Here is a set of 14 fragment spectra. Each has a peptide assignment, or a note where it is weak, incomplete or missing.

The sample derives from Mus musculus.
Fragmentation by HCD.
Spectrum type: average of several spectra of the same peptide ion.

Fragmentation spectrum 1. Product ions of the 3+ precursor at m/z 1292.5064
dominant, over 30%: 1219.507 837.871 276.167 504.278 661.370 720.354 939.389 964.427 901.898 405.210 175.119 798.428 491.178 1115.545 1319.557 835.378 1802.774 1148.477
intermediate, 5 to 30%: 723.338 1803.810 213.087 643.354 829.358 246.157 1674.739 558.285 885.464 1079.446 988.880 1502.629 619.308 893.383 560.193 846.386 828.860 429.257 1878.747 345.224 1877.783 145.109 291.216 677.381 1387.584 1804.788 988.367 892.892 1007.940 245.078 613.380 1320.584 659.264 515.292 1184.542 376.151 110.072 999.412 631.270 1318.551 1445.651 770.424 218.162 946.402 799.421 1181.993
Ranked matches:
1. [iTRAQ4plex]-TVSTQHSTESQDNDQPDYDS[Phospho]VAS[Phospho]DEDTDVETR | 85%
2. [iTRAQ4plex]-TVSTQHSTESQDNDQPDY[Phospho]DSVAS[Phospho]DEDTDVETR | 10%
Too few site-determining ions to place the modification firmly.
Bond coverage: 19 of 31
Taxon: Mus musculus
Order not fixed by the main ion series: S3-Q5, T8-E9, S10-D12, N13-D14, P16-D17, Y18-S23
Labelled peaks, assuming the first: 1219.507 = y11-H3PO4; 837.871 = b14++; 276.167 = y2; 504.278 = y4; 661.370 = b5; 720.354 = y6; 964.427 = y8; 901.898 = b15++; 405.210 = y3; 175.119 = y1; 798.428 = b6; 491.178 = internal PDYD; 1115.545 = b9; 835.378 = y7; 1802.774 = b15; 1148.477 = y10-H3PO4; 723.338 = b12++; 213.087 = internal PD; 643.354 = b5-H2O; 829.358 = b14-NH3++; 246.157 = b1; 1674.739 = b14; 558.285 = b9++; 885.464 = b7; 1079.446 = y9; 988.880 = y17-H3PO4++ isotope; 619.308 = y5; 893.383 = b15-NH3++; 828.860 = b14-H2O++; 345.224 = b2; 145.109 = whole tag; 988.367 = y17-H3PO4++; 892.892 = b15-H2O++; 1007.940 = b17++; 245.078 = internal DE; 515.292 = b4-H2O; 376.151 = internal PDY; 110.072 = immonium H; 999.412 = b17-NH3++; 1445.651 = b12; 770.424 = a6; 218.162 = a1; 946.402 = y8-H2O; 799.421 = b6 isotope

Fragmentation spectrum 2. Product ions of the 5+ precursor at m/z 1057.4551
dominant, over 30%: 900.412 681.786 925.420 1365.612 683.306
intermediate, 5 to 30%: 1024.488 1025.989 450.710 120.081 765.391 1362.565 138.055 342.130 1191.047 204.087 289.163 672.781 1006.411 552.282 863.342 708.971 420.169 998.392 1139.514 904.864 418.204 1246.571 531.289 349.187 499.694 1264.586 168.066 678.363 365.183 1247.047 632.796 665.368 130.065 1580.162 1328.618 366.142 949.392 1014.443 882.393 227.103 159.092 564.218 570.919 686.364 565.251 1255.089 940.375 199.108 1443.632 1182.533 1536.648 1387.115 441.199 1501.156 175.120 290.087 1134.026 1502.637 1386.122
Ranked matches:
1. [iTRAQ4plex]-C[Carbamidomethyl]DGSPRT[Phospho]PPST[Phospho]PPATANLSADDDFQNTDLRTWEPEDVC[Carbamidomethyl]SFLENR | 70%
2. [iTRAQ4plex]-C[Carbamidomethyl]DGSPRT[Phospho]PPS[Phospho]TPPATANLSADDDFQNTDLRTWEPEDVC[Carbamidomethyl]SFLENR | 20%
3. [iTRAQ4plex]-C[Carbamidomethyl]DGS[Phospho]PRTPPST[Phospho]PPATANLSADDDFQNTDLRTWEPEDVC[Carbamidomethyl]SFLENR | 5%
Too few site-determining ions to place the modification firmly.
Taxon: Mus musculus
Labelled peaks, assuming the first: 900.412 = b7-H3PO4; 681.786 = b11-H3PO4++; 925.420 = y7; 1365.612 = y11; 683.306 = y11++; 1024.488 = y8; 1025.989 = y16++; 450.710 = b7-H3PO4++; 120.081 = immonium F; 765.391 = y6; 1362.565 = b11-H3PO4; 342.130 = internal PED; 1191.047 = y19++; 289.163 = y2; 1006.411 = b17++; 552.282 = internal PPATAN; 863.342 = b14++; 420.169 = b2; 998.392 = b7; 1139.514 = y9; 904.864 = b15-H2O++; 418.204 = y3; 1246.571 = y20-NH3++; 531.289 = y4; 499.694 = b7++; 678.363 = y5; 1580.162 = y26++; 1328.618 = y21++; 949.392 = b16++; 882.393 = y14-H2O++; 227.103 = internal EP; 159.092 = immonium W; 564.218 = b4; 1255.089 = y20++; 940.375 = b16-H2O++; 199.108 = internal EP-CO; 1443.632 = y23++; 1182.533 = y19-NH3++; 1536.648 = y25++; 441.199 = internal PEDV; 1501.156 = y24++; 175.120 = y1; 1134.026 = y18++; 1386.122 = y22++

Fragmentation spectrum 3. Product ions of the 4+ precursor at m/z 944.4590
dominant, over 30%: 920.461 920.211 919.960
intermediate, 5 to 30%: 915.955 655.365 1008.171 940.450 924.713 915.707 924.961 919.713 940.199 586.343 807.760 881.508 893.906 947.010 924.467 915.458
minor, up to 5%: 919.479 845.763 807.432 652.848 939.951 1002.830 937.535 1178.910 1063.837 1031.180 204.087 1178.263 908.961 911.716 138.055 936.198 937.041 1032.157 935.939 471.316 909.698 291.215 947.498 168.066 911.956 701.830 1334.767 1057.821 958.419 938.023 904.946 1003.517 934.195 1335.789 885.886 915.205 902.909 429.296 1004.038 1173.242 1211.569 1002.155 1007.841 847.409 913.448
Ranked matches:
1. [iTRAQ4plex]-GLRDS[Phospho]PSSSEDREEDEPSSRPVTSQTASK[iTRAQ4plex]K[iTRAQ4plex] | 75%
Labelled peaks: 920.461 = precursor-H3PO4++++ 2nd isotope; 920.211 = precursor-H3PO4++++ isotope; 919.960 = precursor-H3PO4++++; 655.365 = b5-H3PO4; 1008.171 = y25+++; 940.450 = precursor-NH3++++ isotope; 940.199 = precursor-NH3++++; 586.343 = b4; 807.760 = y19+++ isotope; 881.508 = y14++; 893.906 = b15-H3PO4++; 845.763 = y20+++; 807.432 = y19+++; 939.951 = precursor-H2O++++; 937.535 = y15-NH3++; 1063.837 = y26+++; 937.041 = y15-H2O++; 471.316 = b3; 291.215 = y1; 1334.767 = y10; 958.419 = b16-H3PO4++; 938.023 = y15-NH3++ isotope; 1003.517 = y16++; 1335.789 = y10 isotope

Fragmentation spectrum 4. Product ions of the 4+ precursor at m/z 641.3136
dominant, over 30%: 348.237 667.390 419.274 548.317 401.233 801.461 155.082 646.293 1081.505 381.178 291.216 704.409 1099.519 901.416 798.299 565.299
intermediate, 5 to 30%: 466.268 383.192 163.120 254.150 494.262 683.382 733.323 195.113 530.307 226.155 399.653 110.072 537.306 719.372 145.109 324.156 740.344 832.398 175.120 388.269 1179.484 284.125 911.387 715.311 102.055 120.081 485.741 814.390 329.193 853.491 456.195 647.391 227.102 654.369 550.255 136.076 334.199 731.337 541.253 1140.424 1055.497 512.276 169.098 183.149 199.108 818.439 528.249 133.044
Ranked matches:
1. [iTRAQ4plex]-SQGGGDSVS[Phospho]PTPPEGLAPGVEAGK[iTRAQ4plex] | 90%
2. [iTRAQ4plex]-SQGGGDSVSPT[Phospho]PPEGLAPGVEAGK[iTRAQ4plex] | 5%
Too few site-determining ions to place the modification firmly.
Bond coverage: 11 of 23
Taxon: Mus musculus
Order not fixed by the main ion series: S1-D6, S9-T11, P12-A17
Labelled peaks, assuming the first: 348.237 = y2; 419.274 = y3; 548.317 = y4; 401.233 = y7++; 801.461 = y7; 155.082 = internal PG; 646.293 = b6; 381.178 = internal PPEG; 291.216 = y1; 704.409 = y6; 1099.519 = b11-H3PO4; 901.416 = b9-H3PO4; 565.299 = internal PPEGLA; 383.192 = internal PGVE; 254.150 = internal PGV; 494.262 = internal PPEGL; 683.382 = y13++; 733.323 = b7; 195.113 = internal PP; 530.307 = y4-H2O; 145.109 = whole tag; 324.156 = internal PPE; 832.398 = b8; 1179.484 = b11-H2O; 284.125 = internal PEG; 715.311 = b7-H2O; 102.055 = immonium E; 814.390 = b8-H2O; 647.391 = y5; 227.102 = internal PE; 169.098 = internal AP; 199.108 = internal PT

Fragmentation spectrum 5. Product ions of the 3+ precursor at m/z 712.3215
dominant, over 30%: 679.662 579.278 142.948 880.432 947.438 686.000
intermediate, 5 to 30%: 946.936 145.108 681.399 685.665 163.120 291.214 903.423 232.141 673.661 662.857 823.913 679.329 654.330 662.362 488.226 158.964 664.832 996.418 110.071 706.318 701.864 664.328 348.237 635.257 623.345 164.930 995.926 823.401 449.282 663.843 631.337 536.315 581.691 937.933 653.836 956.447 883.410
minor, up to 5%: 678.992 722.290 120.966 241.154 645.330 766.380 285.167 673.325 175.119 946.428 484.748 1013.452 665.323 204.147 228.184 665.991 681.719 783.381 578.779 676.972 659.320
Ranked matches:
1. [iTRAQ4plex]-SC[Carbamidomethyl]GGESPRLS[Phospho]PC[Carbamidomethyl]SSTGK[iTRAQ4plex] | 99%
Bond coverage: 11 of 16
Order not fixed by the main ion series: C2-E5, P7-R8, L9-S10
Labelled peaks: 679.662 = precursor-H3PO4+++; 579.278 = b10-H3PO4++; 880.432 = y7; 145.108 = whole tag; 291.214 = y1; 903.423 = y16-H3PO4++; 232.141 = b1; 823.913 = y15-H3PO4++ isotope; 488.226 = b8++; 706.318 = precursor-H2O+++; 701.864 = y12-H3PO4++; 348.237 = y2; 635.257 = b5; 623.345 = y5; 823.401 = y15-H3PO4++; 449.282 = y3; 536.315 = y4; 722.290 = b6; 204.147 = a1; 783.381 = y6

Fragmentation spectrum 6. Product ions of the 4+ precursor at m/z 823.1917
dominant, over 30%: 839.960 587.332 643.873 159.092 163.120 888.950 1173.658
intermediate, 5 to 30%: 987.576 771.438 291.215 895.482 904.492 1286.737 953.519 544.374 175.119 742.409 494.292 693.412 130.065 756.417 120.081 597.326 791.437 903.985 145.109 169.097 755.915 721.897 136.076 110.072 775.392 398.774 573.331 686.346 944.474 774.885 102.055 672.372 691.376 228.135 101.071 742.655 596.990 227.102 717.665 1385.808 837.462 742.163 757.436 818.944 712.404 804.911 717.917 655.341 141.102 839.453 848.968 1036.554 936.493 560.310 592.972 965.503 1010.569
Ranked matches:
1. [iTRAQ4plex]-LIRPEYAWIVQPASGAVSDRPGAS[Phospho]PK[iTRAQ4plex]R | 80%
2. [iTRAQ4plex]-LIRPEYAWIVQPASGAVS[Phospho]DRPGASPK[iTRAQ4plex]R | 5%
Too few site-determining ions to place the modification firmly.
Taxon: Mus musculus
Labelled peaks, assuming the first: 839.960 = y16-H3PO4++; 587.332 = b8++; 643.873 = b9++; 159.092 = immonium W; 888.950 = y16++; 1173.658 = b8; 987.576 = b7; 904.492 = y17-H3PO4++ isotope; 1286.737 = b9; 953.519 = y18-H3PO4++; 544.374 = y3; 175.119 = y1; 494.292 = b7++; 693.412 = b10++; 756.417 = y14-H3PO4++ isotope; 791.437 = y15-H3PO4++; 903.985 = y17-H3PO4++; 145.109 = whole tag; 169.097 = internal PA; 755.915 = y14-H3PO4++; 136.076 = immonium Y; 944.474 = y17-NH3++; 102.055 = immonium E; 228.135 = internal VQ; 101.071 = immonium Q; 227.102 = internal PE; 1385.808 = b10; 757.436 = b11++; 818.944 = precursor-NH3++++; 712.404 = y13-H3PO4++; 804.911 = y14++; 141.102 = internal PA-CO; 592.972 = y16+++

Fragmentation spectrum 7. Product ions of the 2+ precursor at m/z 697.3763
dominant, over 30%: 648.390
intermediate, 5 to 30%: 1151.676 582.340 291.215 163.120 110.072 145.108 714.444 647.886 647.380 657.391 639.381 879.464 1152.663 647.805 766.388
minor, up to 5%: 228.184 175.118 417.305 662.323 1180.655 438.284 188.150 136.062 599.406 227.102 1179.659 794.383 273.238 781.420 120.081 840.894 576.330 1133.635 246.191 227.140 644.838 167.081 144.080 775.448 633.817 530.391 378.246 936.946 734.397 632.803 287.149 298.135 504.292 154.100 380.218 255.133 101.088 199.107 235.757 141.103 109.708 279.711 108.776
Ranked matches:
1. [iTRAQ4plex]-K[iTRAQ4plex]LS[Phospho]DGSFK[iTRAQ4plex] | 98%
Bond coverage: 5 of 7
Taxon: Mus musculus
Order not fixed by the main ion series: S3-D4, G5-S6
Labelled peaks: 648.390 = precursor-H3PO4++; 582.340 = y4; 291.215 = y1; 145.108 = whole tag; 714.444 = b4-H3PO4; 879.464 = y7-H3PO4; 766.388 = y6-H3PO4; 417.305 = b1; 438.284 = y2; 120.081 = immonium F; 530.391 = b2

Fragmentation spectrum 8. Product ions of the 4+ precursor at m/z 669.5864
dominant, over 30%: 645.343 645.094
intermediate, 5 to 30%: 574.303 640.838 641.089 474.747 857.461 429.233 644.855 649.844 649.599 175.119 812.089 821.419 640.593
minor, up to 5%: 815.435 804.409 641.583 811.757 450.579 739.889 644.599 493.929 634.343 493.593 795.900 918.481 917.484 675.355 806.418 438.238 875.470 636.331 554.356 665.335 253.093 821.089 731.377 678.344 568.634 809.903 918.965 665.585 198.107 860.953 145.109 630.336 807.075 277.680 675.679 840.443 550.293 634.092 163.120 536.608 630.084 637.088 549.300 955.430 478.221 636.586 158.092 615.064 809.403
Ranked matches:
1. [iTRAQ4plex]-RLAS[Phospho]TSDIEEK[iTRAQ4plex]ENRESSSLR | 80%
2. [iTRAQ4plex]-RLASTS[Phospho]DIEEK[iTRAQ4plex]ENRESSSLR | 10%
3. [iTRAQ4plex]-RLAST[Phospho]SDIEEK[iTRAQ4plex]ENRESSSLR | 10%
Too few site-determining ions to place the modification firmly.
Taxon: Mus musculus
Labelled peaks, assuming the first: 645.343 = precursor-H3PO4++++ isotope; 645.094 = precursor-H3PO4++++; 574.303 = y13+++; 474.747 = y8++; 857.461 = b7-H3PO4; 429.233 = b7-H3PO4++; 175.119 = y1; 815.435 = b12-H3PO4++; 804.409 = y12++; 450.579 = y10+++; 739.889 = y11++; 493.929 = y11+++ isotope; 493.593 = y11+++; 795.900 = y12-NH3++; 554.356 = b4-H3PO4; 665.335 = precursor-NH3++++; 731.377 = y11-NH3++; 678.344 = y6; 665.585 = precursor-NH3++++ isotope; 860.953 = y13++; 145.109 = whole tag; 277.680 = b4-H3PO4++; 550.293 = b9-H3PO4++; 536.608 = y12+++; 549.300 = y5; 955.430 = b7; 478.221 = b7++; 158.092 = y1-NH3

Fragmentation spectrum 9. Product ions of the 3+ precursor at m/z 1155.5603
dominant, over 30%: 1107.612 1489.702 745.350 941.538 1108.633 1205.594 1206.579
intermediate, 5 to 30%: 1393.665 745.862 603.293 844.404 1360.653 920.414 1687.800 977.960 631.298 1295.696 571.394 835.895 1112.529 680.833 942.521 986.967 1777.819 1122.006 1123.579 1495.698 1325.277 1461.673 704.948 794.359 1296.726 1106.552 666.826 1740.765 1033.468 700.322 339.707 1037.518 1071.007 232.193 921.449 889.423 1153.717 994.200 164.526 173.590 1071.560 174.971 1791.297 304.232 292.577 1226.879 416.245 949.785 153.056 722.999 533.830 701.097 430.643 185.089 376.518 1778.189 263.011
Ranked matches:
1. [iTRAQ4plex]-RDTSSNDINGGVEPTPSTVSTPS[Phospho]PSADLLGLR | 85%
Bond coverage: 11 of 31
Taxon: Mus musculus
Order not fixed by the main ion series: R1-D2, T3-D7, I8-G11, P14-T15, P16-T18, S20-T21, P22-S23, P24-D27, L28-R32
Labelled peaks: 1107.612 = y11-H3PO4; 1489.702 = b13; 745.350 = b13++; 941.538 = y9; 1108.633 = y11-H3PO4 isotope; 1205.594 = y11; 1206.579 = y11 isotope; 1393.665 = y13; 745.862 = b13++ isotope; 603.293 = y11++; 844.404 = b15++; 1360.653 = b12; 920.414 = b7; 1687.800 = b15; 977.960 = b18-H2O++; 631.298 = b11++; 1295.696 = y13-H3PO4; 571.394 = y5; 835.895 = b15-NH3++; 680.833 = b12++; 986.967 = b18++; 1122.006 = b21-NH3++; 1495.698 = b28-NH3++; 1071.007 = b20-H2O++; 889.423 = y17++; 416.245 = b2; 185.089 = internal PS

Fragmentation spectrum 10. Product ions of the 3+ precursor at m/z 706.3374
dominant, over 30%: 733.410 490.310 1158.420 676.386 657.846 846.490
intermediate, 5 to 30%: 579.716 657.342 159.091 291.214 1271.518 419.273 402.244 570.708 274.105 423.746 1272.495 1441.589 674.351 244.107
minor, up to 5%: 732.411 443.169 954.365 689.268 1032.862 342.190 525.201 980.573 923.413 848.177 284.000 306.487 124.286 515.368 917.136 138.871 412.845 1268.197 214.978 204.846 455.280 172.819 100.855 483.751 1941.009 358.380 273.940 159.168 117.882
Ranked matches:
1. [iTRAQ4plex]-QS[Phospho]PSTC[Carbamidomethyl]SEGLLGWAQK[iTRAQ4plex] | 85%
2. [iTRAQ4plex]-QSPS[Phospho]TC[Carbamidomethyl]SEGLLGWAQK[iTRAQ4plex] | 5%
3. [iTRAQ4plex]-QSPST[Phospho]C[Carbamidomethyl]SEGLLGWAQK[iTRAQ4plex] | 5%
Too few site-determining ions to place the modification firmly.
Bond coverage: 7 of 15
Taxon: Mus musculus
Order not fixed by the main ion series: Q1-G9
Labelled peaks, assuming the first: 733.410 = y5; 490.310 = y3; 1158.420 = b9; 676.386 = y4; 846.490 = y6; 159.091 = immonium W; 291.214 = y1; 1271.518 = b10; 419.273 = y2; 402.244 = y2-NH3; 274.105 = internal SEG; 423.746 = y6++; 1441.589 = b12; 244.107 = internal GW; 342.190 = b2-H3PO4

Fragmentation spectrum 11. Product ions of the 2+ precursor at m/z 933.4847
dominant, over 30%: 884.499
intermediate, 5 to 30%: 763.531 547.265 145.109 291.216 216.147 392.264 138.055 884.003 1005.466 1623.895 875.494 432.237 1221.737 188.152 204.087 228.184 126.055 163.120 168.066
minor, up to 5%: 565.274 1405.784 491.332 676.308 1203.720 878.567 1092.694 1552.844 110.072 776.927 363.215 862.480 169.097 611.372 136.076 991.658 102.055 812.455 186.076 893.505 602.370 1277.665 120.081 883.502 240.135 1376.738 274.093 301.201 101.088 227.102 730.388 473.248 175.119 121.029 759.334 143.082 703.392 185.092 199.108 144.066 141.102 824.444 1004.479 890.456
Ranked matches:
1. [iTRAQ4plex]-AFS[Phospho]DETLDK[iTRAQ4plex]VTK[iTRAQ4plex] | 99%
Bond coverage: 9 of 11
Taxon: Mus musculus
Order not fixed by the main ion series: S3-D4, T6-L7
Labelled peaks: 884.499 = precursor-H3PO4++; 763.531 = y4; 547.265 = b4-H3PO4; 145.109 = whole tag; 291.216 = y1; 216.147 = b1; 392.264 = y2; 1005.466 = b8-H3PO4; 432.237 = b3-H3PO4; 1221.737 = y8; 188.152 = a1; 1405.784 = y10-H3PO4; 491.332 = y3; 676.308 = b5-H3PO4; 1203.720 = y8-H2O; 878.567 = y5; 1092.694 = y7; 1552.844 = y11-H3PO4; 776.927 = y11-H3PO4++; 363.215 = b2; 611.372 = y8++; 102.055 = immonium E; 602.370 = y8-H2O++; 1277.665 = b9-H3PO4; 120.081 = immonium F; 1376.738 = b10-H3PO4; 703.392 = y10-H3PO4++

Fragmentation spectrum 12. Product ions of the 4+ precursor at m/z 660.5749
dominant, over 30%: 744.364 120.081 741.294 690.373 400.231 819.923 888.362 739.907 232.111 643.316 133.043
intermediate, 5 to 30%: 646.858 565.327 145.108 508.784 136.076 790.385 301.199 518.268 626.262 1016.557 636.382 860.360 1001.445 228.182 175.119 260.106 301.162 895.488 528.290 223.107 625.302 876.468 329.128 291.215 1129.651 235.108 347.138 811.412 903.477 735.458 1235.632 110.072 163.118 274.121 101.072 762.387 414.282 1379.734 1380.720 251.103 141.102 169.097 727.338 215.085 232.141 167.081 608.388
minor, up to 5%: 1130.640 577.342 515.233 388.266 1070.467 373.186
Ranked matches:
1. [iTRAQ4plex]-SS[Phospho]VQDFIC[Carbamidomethyl]VSYLK[iTRAQ4plex]PEQQSR | 90%
2. [iTRAQ4plex]-S[Phospho]SVQDFIC[Carbamidomethyl]VSYLK[iTRAQ4plex]PEQQSR | 5%
Too few site-determining ions to place the modification firmly.
Bond coverage: 13 of 18
Taxon: Mus musculus
Order not fixed by the main ion series: S2-Q4, P14-E15, Q16-S18
Labelled peaks, assuming the first: 744.364 = y6; 120.081 = immonium F; 741.294 = b5; 690.373 = y10++; 400.231 = b3-H3PO4; 819.923 = y12++; 888.362 = b6; 739.907 = y11++; 232.111 = internal C[Carbamidomethyl]V-CO; 643.316 = b5-H3PO4; 133.043 = immonium C(cam); 646.858 = y9++; 565.327 = y8++; 145.108 = whole tag; 508.784 = y7++; 136.076 = immonium Y; 790.385 = b6-H3PO4; 518.268 = y4; 626.262 = b4; 1016.557 = y7; 636.382 = internal SYLK[iTRAQ4plex]; 860.360 = a6; 1001.445 = b7; 175.119 = y1; 260.106 = internal C[Carbamidomethyl]V; 301.162 = b2-H3PO4; 528.290 = b4-H3PO4; 223.107 = internal SY-CO; 876.468 = y13++; 329.128 = internal C[Carbamidomethyl]VS-H2O; 1129.651 = y8; 347.138 = internal C[Carbamidomethyl]VS; 811.412 = y12-NH3++; 903.477 = b7-H3PO4; 274.121 = internal IC[Carbamidomethyl]; 101.072 = immonium Q; 1379.734 = y10; 1380.720 = y10 isotope; 251.103 = internal SY; 727.338 = y6-NH3; 232.141 = b1; 1130.640 = y8 isotope; 373.186 = y3-NH3

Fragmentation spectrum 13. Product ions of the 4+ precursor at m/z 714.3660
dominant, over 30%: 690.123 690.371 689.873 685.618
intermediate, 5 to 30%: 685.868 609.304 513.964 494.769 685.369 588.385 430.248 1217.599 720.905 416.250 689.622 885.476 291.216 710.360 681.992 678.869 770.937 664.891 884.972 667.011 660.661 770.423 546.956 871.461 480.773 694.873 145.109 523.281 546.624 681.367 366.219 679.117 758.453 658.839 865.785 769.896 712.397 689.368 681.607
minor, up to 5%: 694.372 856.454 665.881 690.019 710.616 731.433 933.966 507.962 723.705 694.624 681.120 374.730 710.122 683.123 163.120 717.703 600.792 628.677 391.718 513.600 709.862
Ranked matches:
1. [iTRAQ4plex]-EK[iTRAQ4plex]ANQEGGDVPGTRRDST[Phospho]PSLK[iTRAQ4plex] | 55%
2. [iTRAQ4plex]-EK[iTRAQ4plex]ANQEGGDVPGTRRDS[Phospho]TPSLK[iTRAQ4plex] | 25%
3. [iTRAQ4plex]-EK[iTRAQ4plex]ANQEGGDVPGT[Phospho]RRDSTPSLK[iTRAQ4plex] | 10%
Too few site-determining ions to place the modification firmly.
Taxon: Mus musculus
Labelled peaks, assuming the first: 690.123 = precursor-H3PO4++++ isotope; 690.371 = precursor-H3PO4++++ 2nd isotope; 689.873 = precursor-H3PO4++++; 609.304 = b9++; 494.769 = b6++; 588.385 = y4; 430.248 = b5++; 1217.599 = b9; 720.905 = y12-H3PO4++; 885.476 = y16-H3PO4++ isotope; 291.216 = y1; 884.972 = y16-H3PO4++; 667.011 = b16+++; 546.956 = y13+++ isotope; 145.109 = whole tag; 523.281 = b7++; 546.624 = y13+++; 366.219 = b4++; 758.453 = y6-H3PO4; 658.839 = b10++; 769.896 = y12++; 731.433 = b4; 933.966 = y16++; 710.122 = precursor-H2O++++ isotope; 600.792 = b9-NH3++; 628.677 = b15+++; 513.600 = y12+++; 709.862 = precursor-H2O++++

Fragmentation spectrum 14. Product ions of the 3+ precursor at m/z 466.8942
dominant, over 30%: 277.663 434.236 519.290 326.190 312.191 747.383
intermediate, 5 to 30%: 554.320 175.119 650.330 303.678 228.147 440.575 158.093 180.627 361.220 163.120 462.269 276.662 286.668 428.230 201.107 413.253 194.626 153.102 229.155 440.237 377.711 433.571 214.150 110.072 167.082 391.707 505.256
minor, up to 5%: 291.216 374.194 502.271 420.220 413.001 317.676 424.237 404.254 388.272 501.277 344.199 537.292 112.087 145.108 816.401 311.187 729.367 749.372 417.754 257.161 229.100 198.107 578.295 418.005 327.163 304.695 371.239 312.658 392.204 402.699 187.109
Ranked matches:
1. [iTRAQ4plex]-RSPS[Phospho]PMGTSVR | 98%
Bond coverage: 7 of 10
Taxon: Mus musculus
Order not fixed by the main ion series: R1-S2, P3-S4, S9-V10
Labelled peaks: 277.663 = b4-H3PO4++; 434.236 = precursor-H3PO4+++; 519.290 = y5; 326.190 = b5-H3PO4++; 747.383 = y7; 554.320 = b4-H3PO4; 175.119 = y1; 650.330 = y6; 158.093 = y1-NH3; 361.220 = y3; 462.269 = y4; 201.107 = internal PM-CO; 194.626 = b2++; 391.707 = b6-H3PO4++; 374.194 = y7++; 420.220 = b7-H3PO4++; 501.277 = y5-H2O; 112.087 = immonium R-NH3; 145.108 = whole tag; 816.401 = y8-H3PO4; 729.367 = y7-H2O; 257.161 = y2-NH3; 229.100 = internal PM; 392.204 = b6-H3PO4++ isotope; 187.109 = internal SV